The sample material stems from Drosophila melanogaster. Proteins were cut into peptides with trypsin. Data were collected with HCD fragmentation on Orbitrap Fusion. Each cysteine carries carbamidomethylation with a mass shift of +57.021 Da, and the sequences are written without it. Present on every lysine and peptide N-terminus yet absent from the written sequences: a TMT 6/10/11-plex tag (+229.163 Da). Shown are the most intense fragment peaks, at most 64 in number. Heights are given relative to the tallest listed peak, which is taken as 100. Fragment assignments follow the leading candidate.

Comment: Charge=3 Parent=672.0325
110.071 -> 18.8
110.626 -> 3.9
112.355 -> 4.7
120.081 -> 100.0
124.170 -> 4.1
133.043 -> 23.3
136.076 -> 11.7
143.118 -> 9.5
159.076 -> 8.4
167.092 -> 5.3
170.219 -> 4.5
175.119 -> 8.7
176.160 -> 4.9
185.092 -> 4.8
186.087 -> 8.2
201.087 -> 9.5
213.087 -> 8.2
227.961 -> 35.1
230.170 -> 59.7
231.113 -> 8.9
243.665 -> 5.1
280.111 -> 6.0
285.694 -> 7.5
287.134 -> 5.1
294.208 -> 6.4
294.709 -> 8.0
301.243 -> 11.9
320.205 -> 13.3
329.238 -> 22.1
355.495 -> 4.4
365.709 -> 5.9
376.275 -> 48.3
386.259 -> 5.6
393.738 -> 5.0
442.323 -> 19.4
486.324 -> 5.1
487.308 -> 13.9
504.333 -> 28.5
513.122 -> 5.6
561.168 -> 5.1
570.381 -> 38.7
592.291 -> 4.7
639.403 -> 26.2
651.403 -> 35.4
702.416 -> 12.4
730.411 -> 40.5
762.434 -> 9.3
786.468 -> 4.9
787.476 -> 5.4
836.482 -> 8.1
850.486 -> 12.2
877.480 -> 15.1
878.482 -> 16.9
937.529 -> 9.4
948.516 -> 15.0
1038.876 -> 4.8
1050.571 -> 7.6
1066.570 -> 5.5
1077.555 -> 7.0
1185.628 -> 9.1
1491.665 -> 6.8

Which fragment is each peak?
120.081 imm(F)
133.043 imm(C(cam))
159.076 internal TG
186.087 internal GQ
201.087 internal AE
230.170 tag ion
287.134 internal TGQ
301.243 a1
329.238 b1
376.275 y1
442.323 b2
486.324 y2-H2O
487.308 y2-NH3
504.333 y2
570.381 b3
651.403 y3
702.416 a4
730.411 b4
762.434 y4-NH3
836.482 y5
877.480 b5
878.482 b5 iso1
937.529 y6
948.516 b6
1066.570 y7
1077.555 b7

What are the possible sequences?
{"VIQCFAETGQFQK": "99%"}

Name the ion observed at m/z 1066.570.
The peak at m/z 1066.570 is y7: the last 7 residues (ETGQFQK), charge 1+.

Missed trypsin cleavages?
The peptide contains none.

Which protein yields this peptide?
Clathrin heavy chain (Chc, P29742), residues 489 to 501.